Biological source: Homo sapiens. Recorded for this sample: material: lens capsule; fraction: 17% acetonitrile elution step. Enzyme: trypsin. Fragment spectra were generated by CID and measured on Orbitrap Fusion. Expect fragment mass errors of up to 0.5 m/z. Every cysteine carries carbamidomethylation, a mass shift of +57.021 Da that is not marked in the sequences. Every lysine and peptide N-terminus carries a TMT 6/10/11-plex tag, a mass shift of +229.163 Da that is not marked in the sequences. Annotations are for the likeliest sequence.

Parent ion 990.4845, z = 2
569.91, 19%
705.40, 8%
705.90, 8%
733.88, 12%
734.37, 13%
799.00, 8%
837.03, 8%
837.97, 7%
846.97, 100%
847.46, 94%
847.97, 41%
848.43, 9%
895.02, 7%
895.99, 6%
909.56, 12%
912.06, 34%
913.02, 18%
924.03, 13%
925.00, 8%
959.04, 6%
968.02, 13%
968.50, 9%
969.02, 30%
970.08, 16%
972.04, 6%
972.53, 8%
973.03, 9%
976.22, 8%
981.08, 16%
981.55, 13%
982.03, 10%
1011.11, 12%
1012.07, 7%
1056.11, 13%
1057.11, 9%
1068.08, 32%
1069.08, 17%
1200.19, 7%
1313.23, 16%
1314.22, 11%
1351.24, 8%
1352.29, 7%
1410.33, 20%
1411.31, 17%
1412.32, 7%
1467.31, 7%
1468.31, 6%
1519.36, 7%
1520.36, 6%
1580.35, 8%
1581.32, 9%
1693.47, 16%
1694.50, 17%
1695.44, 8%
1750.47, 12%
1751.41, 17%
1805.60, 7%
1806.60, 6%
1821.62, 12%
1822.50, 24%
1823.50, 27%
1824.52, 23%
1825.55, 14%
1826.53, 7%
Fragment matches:
799.00,y9+
912.06,y10+
969.02,y11+
1056.11,y12+
1200.19,y14+
1313.23,y15+
1410.33,y16+
705.40,y16++
1467.31,y17+
1580.35,y18+
1693.47,y19+
846.97,y19++
569.91,b4+
837.03,b7+
924.03,b8+
1011.11,b9+
1068.08,b10+
1351.24,b13+
1519.36,b15+
1805.60,b19+
895.02,y10-NH3+
981.08,prec-H2O++
913.02,y10+ M+1
925.00,b8+ M+1
970.08,y11+ M+1
1012.07,b9+ M+1
1057.11,y12+ M+1
1069.08,b10+ M+1
1314.22,y15+ M+1
1352.29,b13+ M+1
1411.31,y16+ M+1
1468.31,y17+ M+1
1520.36,b15+ M+1
1581.32,y18+ M+1
1694.50,y19+ M+1
1806.60,b19+ M+1
Peptide: GP[+15.9949]P[+15.9949]GPP[+15.9949]GSSGP[+15.9949]P[+15.9949]GPAGATGR (uncertain); GP[+15.9949]P[+15.9949]GPP[+15.9949]GSSGPP[+15.9949]GP[+15.9949]AGATGR (outside chance)